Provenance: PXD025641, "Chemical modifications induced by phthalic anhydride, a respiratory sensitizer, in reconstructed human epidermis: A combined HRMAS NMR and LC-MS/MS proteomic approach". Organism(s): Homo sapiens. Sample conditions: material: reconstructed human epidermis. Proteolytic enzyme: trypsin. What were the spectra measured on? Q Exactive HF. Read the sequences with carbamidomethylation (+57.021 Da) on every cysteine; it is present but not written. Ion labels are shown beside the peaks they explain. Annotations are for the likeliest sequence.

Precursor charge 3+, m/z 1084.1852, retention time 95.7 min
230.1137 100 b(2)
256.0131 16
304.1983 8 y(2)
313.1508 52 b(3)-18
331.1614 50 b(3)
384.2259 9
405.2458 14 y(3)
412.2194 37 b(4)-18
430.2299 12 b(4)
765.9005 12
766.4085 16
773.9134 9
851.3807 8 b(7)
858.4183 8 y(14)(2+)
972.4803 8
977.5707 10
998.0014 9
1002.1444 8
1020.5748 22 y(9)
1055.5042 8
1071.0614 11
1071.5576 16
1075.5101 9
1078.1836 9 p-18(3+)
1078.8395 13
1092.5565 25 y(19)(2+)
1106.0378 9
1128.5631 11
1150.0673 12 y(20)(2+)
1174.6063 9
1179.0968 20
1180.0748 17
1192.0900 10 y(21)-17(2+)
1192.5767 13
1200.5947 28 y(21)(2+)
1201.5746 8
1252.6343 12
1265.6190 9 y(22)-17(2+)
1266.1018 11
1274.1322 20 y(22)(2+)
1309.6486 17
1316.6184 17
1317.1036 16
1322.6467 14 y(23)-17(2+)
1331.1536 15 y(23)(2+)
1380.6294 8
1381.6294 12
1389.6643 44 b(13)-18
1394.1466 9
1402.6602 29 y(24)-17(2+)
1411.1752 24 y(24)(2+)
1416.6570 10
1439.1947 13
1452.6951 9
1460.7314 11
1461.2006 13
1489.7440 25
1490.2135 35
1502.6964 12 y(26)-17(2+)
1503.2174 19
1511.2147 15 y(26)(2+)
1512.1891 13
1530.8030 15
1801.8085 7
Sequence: TQTVCNFTDGALVQHQEWDGKESTITR[Deamidated]K (35%)
Neutral mass: 3249.534 Da